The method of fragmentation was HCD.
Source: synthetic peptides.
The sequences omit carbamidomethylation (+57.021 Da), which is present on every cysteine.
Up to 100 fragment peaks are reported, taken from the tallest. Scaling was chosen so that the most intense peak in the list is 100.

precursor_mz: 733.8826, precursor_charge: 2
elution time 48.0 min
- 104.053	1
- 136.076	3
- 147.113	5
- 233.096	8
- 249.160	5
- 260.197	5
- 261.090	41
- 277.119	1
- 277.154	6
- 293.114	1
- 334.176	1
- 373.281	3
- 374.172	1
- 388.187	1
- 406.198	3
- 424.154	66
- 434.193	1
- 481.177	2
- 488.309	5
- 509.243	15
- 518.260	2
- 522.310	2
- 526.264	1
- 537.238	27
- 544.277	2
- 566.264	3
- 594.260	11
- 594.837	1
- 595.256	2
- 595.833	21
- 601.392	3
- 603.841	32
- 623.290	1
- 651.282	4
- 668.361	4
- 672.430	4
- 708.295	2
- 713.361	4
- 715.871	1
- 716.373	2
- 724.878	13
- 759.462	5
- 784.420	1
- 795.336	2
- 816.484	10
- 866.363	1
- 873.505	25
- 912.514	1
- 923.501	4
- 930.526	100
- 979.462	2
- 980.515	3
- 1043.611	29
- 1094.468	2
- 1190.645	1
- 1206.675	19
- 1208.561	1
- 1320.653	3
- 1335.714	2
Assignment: MEYLGGGSALDLLK (secure)
Chemical formula: C65H107N15O21S
Error: +1.3 ppm
Bond coverage: 13 of 13
Order taken from the database: none
Marked peaks:
104.05	imm. M
136.08	imm. Y
147.11	y1
233.10	a2
249.16	int(YL-28)
260.20	y2
261.09	b2
277.15	int(YL)
293.11	int(EY)
334.18	int(YLG)
373.28	y3
388.19	int(EYL-18)
406.20	int(EYL)
424.15	b3
488.31	y4
509.24	a4
522.31	y11(2+)
537.24	b4
566.26	a5
594.26	b5
594.84	y12-18(2+)
601.39	y5
603.84	y12(2+)
623.29	a6
651.28	b6
668.36	y13(2+)
672.43	y6
724.88	precursor-18(2+)
759.46	y7
795.34	b8
816.48	y8
873.51	y9
912.51	y10-18
930.53	y10
979.46	b10
1043.61	y11
1206.68	y12
1320.65	b13
1335.71	y13